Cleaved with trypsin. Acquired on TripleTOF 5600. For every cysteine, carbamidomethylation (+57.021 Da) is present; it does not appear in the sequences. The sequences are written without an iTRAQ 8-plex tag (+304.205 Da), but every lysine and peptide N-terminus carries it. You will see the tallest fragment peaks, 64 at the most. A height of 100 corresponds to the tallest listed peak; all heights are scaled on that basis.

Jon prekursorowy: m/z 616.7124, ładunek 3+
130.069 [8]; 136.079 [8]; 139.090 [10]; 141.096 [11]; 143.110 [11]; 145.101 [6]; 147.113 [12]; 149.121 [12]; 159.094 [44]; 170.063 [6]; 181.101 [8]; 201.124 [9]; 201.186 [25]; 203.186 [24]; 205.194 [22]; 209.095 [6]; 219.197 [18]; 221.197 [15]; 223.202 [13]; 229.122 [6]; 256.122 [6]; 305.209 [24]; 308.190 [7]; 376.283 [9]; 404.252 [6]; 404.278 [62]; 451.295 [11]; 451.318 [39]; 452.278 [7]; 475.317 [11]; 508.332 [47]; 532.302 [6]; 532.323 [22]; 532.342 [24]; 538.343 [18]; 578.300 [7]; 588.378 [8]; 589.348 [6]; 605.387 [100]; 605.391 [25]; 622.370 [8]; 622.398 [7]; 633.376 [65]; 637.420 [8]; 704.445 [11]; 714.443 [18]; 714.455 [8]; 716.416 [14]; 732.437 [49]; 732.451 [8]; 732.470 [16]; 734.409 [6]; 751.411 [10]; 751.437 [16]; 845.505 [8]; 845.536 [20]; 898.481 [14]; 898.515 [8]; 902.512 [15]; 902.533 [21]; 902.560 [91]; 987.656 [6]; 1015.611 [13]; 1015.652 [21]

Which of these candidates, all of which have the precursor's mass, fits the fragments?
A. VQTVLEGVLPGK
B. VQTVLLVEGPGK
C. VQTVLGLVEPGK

Answer: C (VQTVLGLVEPGK). Count the b and y ions that match: 8 for A, 8 for B and 10 for C.

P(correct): 0.99
Annotation: 451.318 [y1], 508.332 [y2], 605.391 [y3], 404.278 [b1], 532.342 [b2], 633.376 [b3], 732.451 [b4], 845.536 [b5], 902.560 [b6], 1015.652 [b7], 716.416 [y4-H2O], 714.443 [b4-H2O], 376.283 [a1], 305.209 [whole tag]